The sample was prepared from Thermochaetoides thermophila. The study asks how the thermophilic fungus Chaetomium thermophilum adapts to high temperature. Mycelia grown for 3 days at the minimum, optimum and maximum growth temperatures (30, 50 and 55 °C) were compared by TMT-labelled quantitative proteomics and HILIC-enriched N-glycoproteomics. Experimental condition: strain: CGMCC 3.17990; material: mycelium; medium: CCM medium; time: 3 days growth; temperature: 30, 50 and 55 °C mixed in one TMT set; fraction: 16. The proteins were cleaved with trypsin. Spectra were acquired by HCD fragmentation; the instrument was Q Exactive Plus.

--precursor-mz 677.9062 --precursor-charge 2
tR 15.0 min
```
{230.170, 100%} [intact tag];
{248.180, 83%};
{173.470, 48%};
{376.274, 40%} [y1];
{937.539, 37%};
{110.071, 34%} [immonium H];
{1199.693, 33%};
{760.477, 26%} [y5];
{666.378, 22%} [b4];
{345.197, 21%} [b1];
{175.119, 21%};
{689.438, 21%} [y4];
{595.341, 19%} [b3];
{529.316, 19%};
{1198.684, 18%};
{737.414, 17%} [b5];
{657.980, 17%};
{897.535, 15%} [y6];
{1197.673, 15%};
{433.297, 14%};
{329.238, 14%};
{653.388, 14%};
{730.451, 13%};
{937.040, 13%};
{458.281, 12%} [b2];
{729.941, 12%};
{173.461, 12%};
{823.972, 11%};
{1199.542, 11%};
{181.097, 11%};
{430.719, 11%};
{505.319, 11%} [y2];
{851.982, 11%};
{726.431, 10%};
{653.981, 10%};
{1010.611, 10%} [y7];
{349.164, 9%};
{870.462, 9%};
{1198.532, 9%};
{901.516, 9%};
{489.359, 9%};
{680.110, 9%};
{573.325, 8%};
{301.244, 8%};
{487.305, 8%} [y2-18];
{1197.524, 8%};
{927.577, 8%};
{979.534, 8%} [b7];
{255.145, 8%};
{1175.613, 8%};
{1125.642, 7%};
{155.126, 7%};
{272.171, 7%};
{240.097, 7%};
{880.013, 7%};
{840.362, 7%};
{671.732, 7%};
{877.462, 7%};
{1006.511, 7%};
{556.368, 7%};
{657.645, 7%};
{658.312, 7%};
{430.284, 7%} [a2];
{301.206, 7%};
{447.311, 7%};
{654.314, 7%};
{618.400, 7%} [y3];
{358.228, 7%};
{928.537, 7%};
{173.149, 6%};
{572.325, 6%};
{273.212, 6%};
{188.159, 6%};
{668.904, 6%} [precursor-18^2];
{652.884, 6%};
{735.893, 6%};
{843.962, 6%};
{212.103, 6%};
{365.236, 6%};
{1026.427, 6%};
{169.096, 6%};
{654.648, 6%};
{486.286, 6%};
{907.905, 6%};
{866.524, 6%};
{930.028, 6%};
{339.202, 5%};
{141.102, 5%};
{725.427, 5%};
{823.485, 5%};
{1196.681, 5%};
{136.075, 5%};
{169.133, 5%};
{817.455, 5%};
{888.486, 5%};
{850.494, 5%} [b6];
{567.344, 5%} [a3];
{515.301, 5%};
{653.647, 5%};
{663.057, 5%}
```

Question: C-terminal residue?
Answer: Lysine [K].

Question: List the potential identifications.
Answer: [+229.1629]-DLHAAIEK[+229.1629], almost certain, 99%